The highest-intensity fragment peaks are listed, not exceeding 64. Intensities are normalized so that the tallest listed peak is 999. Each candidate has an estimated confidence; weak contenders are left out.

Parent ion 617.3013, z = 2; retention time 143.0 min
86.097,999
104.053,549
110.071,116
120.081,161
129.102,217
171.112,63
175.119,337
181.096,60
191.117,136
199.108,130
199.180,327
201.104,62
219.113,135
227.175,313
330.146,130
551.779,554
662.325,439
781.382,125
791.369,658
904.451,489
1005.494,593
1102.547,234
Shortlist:
1. MPTLEMINER	very high, 99%
Modifications: none
Elemental formula: C51H88N14O17S2
Calculated mass: 1232.5893 Da
Precursor error: -1.0 ppm
Explained intensity: 78%
Cleavages seen: 6 of 9
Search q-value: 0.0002
Neutral mass: 1232.588 Da
Fragment matches: 86.097 -> imm. L/I | 791.369 -> y6+ | 1005.494 -> y8+ | 551.779 -> y9++ | 104.053 -> imm. M | 904.451 -> y7+ | 662.325 -> y5+ | 175.119 -> y1+ | 1102.547 -> y9+ | 330.146 -> b3+ | 199.108 -> internal-PT | 171.112 -> internal-PT-CO | 201.104 -> a2+ | 181.096 -> internal-PT-H2O

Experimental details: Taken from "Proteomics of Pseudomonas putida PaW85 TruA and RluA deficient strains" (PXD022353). Material from Pseudomonas putida KT2440 was analysed. Sample details: strain: PaW85 (KT2440 isogenic); material: whole cells; genotype: wild type; medium: M9 glucose + casamino acids; time: mid-log phase. Proteins were subjected to digestion with trypsin. Spectra were acquired on LTQ Orbitrap XL.